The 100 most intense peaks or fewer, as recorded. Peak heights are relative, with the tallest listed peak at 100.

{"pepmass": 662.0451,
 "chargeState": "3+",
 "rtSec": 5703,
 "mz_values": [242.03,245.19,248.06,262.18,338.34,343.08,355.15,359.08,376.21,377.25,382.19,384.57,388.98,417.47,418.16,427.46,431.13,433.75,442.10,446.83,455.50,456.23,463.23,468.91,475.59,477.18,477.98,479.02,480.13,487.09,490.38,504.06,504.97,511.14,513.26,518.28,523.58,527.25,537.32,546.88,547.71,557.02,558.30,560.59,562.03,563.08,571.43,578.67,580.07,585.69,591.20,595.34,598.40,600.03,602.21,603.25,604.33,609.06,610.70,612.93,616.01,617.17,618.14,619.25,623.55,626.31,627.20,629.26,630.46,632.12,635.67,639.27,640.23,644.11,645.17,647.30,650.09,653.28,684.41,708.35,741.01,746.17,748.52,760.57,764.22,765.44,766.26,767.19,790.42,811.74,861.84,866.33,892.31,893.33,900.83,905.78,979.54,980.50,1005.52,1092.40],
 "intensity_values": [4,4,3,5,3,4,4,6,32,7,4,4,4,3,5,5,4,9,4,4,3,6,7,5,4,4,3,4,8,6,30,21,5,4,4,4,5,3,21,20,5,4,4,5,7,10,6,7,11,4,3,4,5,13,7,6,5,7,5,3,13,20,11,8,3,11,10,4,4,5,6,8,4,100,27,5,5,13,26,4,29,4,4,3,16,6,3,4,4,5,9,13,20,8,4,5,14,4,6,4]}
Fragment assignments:
y3 376.21
y3 M+1 377.25
b5++ 433.75
y4-NH3 487.09
b6++ 490.38
y4 504.06
y4 M+1 504.97
b7++ 546.88
y5 617.17
y5 M+1 618.14
b3 639.27
b3 M+1 640.23
b9++ 684.41
b10++ 741.01
y6 764.22
b4 767.19
b12++ 861.84
b5 866.33
y7 892.31
y7 M+1 893.33
b6 979.54
b6 M+1 980.50
What it could be:
  [TMT6plex]-FVYQVLIQFLQNSR 0.99
Modified residues: a TMT 6/10/11-plex tag on the N-terminus; Explained intensity: 37%; Backbone bonds with an ion: 10 of 13; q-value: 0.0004; Protein match: Tyrosine-protein phosphatase non-receptor type 14 (PTPN14, Q15678); Location: 1172-1185; Precursor neutral mass: 1983.113 Da; Order not shown by the fragments: F1-Y3, S13-R14

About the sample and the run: Material from Homo sapiens was analysed. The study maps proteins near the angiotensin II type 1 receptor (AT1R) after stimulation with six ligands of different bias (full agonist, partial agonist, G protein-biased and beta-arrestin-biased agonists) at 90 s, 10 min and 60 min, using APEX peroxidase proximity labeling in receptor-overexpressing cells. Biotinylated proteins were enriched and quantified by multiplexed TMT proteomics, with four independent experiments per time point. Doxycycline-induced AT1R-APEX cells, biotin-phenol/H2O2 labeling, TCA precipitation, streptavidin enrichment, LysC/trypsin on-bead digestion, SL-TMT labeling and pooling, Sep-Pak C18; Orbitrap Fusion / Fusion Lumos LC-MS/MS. Experimental condition: material: cells (streptavidin-enriched proximity-labeled proteins); genotype: doxycycline-inducible AT1R-APEX overexpression; extract: biotin-streptavidin enrichment; method: TMT multiplexed labeling, Orbitrap. The peptides result from digestion with trypsin. The fragments were produced by CID. Fragment masses are of low resolution, good to about 0.5 m/z.